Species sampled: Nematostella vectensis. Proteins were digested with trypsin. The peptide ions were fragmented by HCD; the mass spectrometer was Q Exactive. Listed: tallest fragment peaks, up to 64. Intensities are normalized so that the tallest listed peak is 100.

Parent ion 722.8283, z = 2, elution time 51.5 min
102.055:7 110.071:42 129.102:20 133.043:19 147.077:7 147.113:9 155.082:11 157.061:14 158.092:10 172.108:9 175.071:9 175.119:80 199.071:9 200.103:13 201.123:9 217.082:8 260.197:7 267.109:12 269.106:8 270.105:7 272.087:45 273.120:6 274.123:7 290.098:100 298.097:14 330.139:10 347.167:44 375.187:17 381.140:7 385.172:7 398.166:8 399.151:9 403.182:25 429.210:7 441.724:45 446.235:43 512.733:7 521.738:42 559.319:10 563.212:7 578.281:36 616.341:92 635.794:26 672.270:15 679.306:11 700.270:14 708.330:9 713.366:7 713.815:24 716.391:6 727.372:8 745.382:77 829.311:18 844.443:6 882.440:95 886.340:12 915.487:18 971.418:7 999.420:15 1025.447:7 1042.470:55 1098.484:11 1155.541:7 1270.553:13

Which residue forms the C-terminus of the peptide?
R = arginine.

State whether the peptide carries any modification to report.
Yes, modified as follows: carbamidomethylation on C5.

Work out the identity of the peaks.
y1 +R 175.12, y3 +GD 347.17, y4 +V 446.24, y5 +I 559.32, y6 +G 616.34, y7 +E 745.38, y8 +H 882.44, y8 2+ 441.72, y9 +C(cam) 1042.47, y9 2+ 521.74, y10 2+ +L 578.28, y11 2+ +D 635.79, y12 2+ +S 679.31, b2 +SS 175.07, b3 +D 290.10, b4 +L 403.18, b5 +C(cam) 563.21, b6 +H 700.27, b7 +E 829.31, b8 +G 886.34, b9 +I 999.42, b10 +V 1098.48, y1-NH3 158.09, y2-NH3 273.12, y3-NH3 330.14, y4-NH3 429.21, y7-H2O 727.37, y9-NH3 1025.45, y9-H2O 2+ 512.73, b2-H2O 157.06, b3-H2O 272.09, b4-H2O 385.17, a2 147.08, a4 375.19, a9 971.42, precursor-H2O 2+ 713.82, internal HE 267.11, internal LC(cam) 274.12, internal C(cam)H 298.10, Imm-E 102.06, Imm-H 110.07, Imm-C(cam) 133.04

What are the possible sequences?
SSDLC(cam)HEGIVGDR
Probability correct: 99%

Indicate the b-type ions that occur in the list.
b2, b3, b4, b5, b6, b7, b8, b9 and b10.

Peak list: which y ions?
y1, y3, y4, y5, y6, y7, y8, y9, y10, y11 and y12.